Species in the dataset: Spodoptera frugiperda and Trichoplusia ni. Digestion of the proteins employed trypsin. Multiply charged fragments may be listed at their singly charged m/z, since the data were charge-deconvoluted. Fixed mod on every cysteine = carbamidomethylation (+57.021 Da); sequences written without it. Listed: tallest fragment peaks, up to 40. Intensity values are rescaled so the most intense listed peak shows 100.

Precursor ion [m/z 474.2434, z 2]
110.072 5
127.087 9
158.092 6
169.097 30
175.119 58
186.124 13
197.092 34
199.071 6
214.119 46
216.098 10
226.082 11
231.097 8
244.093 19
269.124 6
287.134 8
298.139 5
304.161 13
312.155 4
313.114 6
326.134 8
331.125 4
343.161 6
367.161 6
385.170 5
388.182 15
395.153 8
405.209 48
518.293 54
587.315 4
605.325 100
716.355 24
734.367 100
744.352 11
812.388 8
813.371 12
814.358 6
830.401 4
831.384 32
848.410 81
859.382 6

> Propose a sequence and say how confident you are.
VNESLTER
Probability: 0.99

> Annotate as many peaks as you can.
y1-NH3+ at 158.092 | y1+ at 175.119 | a2+ at 186.124 | b2-NH3+ at 197.092 | b2+ at 214.119 | int NE-CO at 216.098 | int NE-H2O at 226.082 | int TE at 231.097 | int NE at 244.093 | y2-NH3+ at 287.134 | y2+ at 304.161 | int NES-H2O at 313.114 | b3-NH3+ at 326.134 | int NES at 331.125 | b3+ at 343.161 | y3-NH3+ at 388.182 | y3+ at 405.209 | y4+ at 518.293 | y5-H2O+ at 587.315 | y5+ at 605.325 | y6-H2O+ at 716.355 | y6+ at 734.367 | y7-H2O+ at 830.401 | y7-NH3+ at 831.384 | y7+ at 848.410

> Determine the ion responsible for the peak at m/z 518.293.
m/z 518.293 represents y4+, namely the last 4 residues (LTER), charge 1+.